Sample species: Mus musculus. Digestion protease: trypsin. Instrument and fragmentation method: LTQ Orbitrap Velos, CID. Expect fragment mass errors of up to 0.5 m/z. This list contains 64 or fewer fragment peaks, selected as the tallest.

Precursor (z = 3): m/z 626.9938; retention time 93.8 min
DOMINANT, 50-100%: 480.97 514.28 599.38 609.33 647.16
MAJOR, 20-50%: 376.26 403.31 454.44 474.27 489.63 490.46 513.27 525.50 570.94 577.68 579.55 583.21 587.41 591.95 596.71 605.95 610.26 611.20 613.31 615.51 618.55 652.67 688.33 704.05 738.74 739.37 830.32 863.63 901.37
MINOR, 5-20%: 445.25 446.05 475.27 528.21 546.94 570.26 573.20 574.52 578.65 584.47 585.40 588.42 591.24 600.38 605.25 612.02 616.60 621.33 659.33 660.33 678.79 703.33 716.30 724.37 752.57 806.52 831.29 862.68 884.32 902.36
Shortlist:
* [+229.1629]-LSTQFTAANELAC[+125.0477]R, 90%
Elemental formula: C78[13C]4H132N21[15N]O26S; Precursor error: +4.6 ppm; Explained intensity: 27%; Bonds covered: 8 of 13; Taxon: Mus musculus; Observed mass: 1877.960 Da; Order not shown by the fragments: L1-Q4, T6-A7, C13-R14
Interpreted peaks:
* 403.31 = y2
* 474.27 = y3
* 475.27 = y3 isotope
* 480.97 = b7-18(2+)
* 525.50 = b8(2+)
* 587.41 = y4
* 588.42 = y4 isotope
* 621.33 = precursor-18(3+)
* 647.16 = b10(2+)
* 659.33 = b4
* 716.30 = y5
* 806.52 = b5
* 830.32 = y6
* 901.37 = y7